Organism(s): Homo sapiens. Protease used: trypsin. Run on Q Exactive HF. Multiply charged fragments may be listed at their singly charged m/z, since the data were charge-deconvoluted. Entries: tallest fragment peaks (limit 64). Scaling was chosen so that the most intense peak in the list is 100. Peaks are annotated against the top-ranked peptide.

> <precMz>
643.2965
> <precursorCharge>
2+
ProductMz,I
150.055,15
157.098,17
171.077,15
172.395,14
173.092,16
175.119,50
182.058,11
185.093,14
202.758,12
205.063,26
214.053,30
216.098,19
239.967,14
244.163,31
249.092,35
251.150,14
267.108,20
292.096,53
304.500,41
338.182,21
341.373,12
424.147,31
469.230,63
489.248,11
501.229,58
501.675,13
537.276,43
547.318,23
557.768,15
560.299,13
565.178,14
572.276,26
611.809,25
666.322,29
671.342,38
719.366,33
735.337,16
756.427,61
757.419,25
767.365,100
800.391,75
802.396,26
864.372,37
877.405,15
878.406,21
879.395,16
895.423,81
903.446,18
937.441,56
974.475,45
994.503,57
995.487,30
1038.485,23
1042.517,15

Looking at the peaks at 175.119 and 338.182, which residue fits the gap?
Spacing 163.063 -> tyrosine (Y), residue mass 163.063.

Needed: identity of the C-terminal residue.
The residue is arginine (R).

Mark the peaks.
{"175.119": "y1", "338.182": "y2", "537.276": "y4", "666.322": "y5", "767.365": "y6", "895.423": "y7", "994.503": "y8", "292.096": "b3", "877.405": "y7-H2O", "878.406": "y7-NH3"}

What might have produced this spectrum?
SGM[Oxidation]VQTEAQYR
Confidence in the match: secure
Close rivals: none found

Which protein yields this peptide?
Tyrosine-protein phosphatase non-receptor type 11 (PTPN11, Q06124), residues 502 to 512.

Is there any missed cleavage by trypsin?
Zero.

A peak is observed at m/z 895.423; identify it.
The ion at m/z 895.423 is y7, corresponding to the last 7 residues (QTEAQYR), charge 1+.

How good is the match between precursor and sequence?
We calculate m/z 643.2957, so the error is +1.2 ppm.